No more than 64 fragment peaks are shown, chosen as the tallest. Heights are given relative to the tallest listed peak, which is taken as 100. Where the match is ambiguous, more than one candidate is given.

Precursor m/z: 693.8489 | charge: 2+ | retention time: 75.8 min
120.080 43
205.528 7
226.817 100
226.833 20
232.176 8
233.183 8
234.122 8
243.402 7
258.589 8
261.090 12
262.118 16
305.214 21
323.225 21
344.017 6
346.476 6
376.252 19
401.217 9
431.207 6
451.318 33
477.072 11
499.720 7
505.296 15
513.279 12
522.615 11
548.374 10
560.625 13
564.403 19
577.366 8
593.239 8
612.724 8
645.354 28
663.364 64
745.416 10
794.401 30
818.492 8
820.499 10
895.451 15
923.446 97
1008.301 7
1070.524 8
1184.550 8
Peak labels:
- 376.25: b1 +(tmtpro)-A
- 505.30: b2 +E
- 663.36: b4 +GT
- 794.40: b5 +M
- 923.45: b6 +E
- 1070.52: b7 +F
- 1184.55: b8 +N
- 645.35: b4-H2O
- 895.45: a6
- 234.12: FN-CO internal
- 261.09: ME internal
- 262.12: FN internal
- 120.08: immonium F
- 305.21: intact tag
Best match: (tmtpro)-AEGTMEFNAL - high
Modified residues: a TMTpro tag on the N-terminus; Calculated mass: 1385.6822 Da; Intensity explained: 50%; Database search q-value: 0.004; Protein: Chaperone protein HtpG (htpG, P61184); Protein's organism: Bdellovibrio bacteriovorus; Precursor neutral mass: 1385.683 Da; Residues whose order the peaks leave open: G3-T4, A9-L10

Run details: For digestion, trypsin was used. Instrument of acquisition: Orbitrap Fusion Lumos.